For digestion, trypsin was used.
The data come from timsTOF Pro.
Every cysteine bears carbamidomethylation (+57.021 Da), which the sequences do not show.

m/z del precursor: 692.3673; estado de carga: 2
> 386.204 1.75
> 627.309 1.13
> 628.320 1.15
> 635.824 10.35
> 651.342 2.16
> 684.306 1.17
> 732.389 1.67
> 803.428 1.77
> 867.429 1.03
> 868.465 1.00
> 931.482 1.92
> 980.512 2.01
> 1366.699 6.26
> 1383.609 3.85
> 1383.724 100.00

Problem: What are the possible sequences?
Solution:
- IPNQQASQIEQK, secure

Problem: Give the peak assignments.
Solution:
- 732.389: y(6)
- 803.428: y(7)
- 931.482: y(8)
- 635.824: y(11)++
- 867.429: b(8)
- 980.512: b(9)
- 386.204: y(3)-H2O
- 627.309: y(11)-NH3++
- 1383.724: parent

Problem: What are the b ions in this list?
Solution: b8 and b9.

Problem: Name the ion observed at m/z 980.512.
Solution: m/z 980.512 is assigned as b(9), that is, the first 9 residues (IPNQQASQI), charge 1+.

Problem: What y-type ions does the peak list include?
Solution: y6, y7, y8 and y11.